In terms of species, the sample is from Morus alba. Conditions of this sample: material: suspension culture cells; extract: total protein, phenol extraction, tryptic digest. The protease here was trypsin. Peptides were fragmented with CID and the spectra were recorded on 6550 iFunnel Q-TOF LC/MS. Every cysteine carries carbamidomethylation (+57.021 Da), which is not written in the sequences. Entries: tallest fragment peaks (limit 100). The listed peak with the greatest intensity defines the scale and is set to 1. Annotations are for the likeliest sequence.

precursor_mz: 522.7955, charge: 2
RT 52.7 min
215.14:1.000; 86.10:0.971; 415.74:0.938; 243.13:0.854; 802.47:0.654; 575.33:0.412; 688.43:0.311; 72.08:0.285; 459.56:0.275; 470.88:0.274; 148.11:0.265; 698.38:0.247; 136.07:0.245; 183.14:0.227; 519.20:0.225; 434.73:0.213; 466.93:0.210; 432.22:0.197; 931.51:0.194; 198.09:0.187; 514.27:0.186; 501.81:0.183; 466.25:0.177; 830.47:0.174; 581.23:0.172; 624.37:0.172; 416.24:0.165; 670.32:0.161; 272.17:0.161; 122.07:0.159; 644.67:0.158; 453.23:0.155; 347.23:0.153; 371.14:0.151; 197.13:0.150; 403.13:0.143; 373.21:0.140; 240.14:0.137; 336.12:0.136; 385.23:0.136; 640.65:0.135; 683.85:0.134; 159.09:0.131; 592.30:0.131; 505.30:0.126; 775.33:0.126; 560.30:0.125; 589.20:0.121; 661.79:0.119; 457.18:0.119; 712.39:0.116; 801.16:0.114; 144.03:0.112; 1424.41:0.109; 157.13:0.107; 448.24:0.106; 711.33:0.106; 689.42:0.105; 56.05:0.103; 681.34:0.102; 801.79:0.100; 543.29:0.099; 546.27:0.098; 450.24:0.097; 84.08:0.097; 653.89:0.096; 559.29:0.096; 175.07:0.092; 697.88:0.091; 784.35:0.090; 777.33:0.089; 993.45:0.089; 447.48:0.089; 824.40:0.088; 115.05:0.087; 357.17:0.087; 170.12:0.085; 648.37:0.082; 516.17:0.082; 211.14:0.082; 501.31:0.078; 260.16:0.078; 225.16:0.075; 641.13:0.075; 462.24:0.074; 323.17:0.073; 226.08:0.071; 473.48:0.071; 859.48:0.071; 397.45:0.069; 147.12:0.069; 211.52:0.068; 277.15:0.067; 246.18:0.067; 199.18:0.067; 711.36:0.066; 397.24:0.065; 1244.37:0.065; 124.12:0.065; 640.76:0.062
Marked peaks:
a2: 215.14
Imm-L/I: 86.10
b2: 243.13
y7: 802.47
y5: 575.33
y6: 688.43
Imm-V: 72.08
b6: 698.38
y8: 931.51
y8²⁺: 466.25
b4-NH3: 453.23
y3: 347.23
b6-NH3: 681.34
b3: 357.17
y2: 246.18
ID: LENLDLTVK
How sure: 90%
Not ruled out: none found
Modified residues: none; Explained intensity: 34%; Bonds covered: 6 of 8; From protein: Pre-mRNA-splicing factor SPF27-like protein (L484_017406, W9RFJ2); Location: 144-152; Precursor neutral mass: 1043.576 Da; Order taken from the database: D5-L6, V8-K9